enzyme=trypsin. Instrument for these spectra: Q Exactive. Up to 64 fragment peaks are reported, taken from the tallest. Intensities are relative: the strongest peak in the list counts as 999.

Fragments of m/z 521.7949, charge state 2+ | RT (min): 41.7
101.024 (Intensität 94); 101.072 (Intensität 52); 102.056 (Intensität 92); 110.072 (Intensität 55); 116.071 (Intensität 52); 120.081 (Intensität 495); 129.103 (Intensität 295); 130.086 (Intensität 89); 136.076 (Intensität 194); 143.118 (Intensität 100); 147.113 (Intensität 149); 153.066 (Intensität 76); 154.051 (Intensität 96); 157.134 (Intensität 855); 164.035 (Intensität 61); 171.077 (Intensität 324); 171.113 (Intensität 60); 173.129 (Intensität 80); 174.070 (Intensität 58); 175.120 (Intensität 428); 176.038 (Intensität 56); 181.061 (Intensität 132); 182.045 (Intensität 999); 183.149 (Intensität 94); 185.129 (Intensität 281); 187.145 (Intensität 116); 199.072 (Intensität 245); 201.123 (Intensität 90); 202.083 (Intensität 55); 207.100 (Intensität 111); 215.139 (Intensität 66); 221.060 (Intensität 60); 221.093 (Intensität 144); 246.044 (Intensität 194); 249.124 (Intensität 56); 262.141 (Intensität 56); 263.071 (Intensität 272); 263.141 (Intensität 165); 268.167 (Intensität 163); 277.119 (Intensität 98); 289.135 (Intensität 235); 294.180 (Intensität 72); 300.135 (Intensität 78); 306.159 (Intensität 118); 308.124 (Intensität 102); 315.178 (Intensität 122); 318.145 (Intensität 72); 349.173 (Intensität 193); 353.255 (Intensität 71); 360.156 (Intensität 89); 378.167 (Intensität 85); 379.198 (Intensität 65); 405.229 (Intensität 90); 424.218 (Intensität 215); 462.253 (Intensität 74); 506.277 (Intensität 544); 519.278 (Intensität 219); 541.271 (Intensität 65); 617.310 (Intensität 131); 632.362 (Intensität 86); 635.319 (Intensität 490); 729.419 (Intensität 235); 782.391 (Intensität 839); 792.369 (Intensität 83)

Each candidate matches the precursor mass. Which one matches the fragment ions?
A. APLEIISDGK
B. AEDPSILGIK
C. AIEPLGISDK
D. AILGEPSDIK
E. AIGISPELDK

Best fit: C
Matched b and y ions by option: 3 for A, 1 for B, 8 for C, 3 for D and 3 for E.

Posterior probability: 99%
Peak identities: 102.056 = imm. E, 129.103 = y1-18, 130.086 = y1-17, 147.113 = y1, 157.134 = a2, 185.129 = b2, 262.141 = y2, 349.173 = y3, 462.253 = y4, 519.278 = y5, 632.362 = y6, 729.419 = y7
Likely co-fragmented peptide: DM[Oxidation]FETVMR (2+, m/z 522.73): 175.120 = y1, 263.071 = b2, 306.159 = y2, 405.229 = y3, 506.277 = y4, 635.319 = y5, 782.391 = y6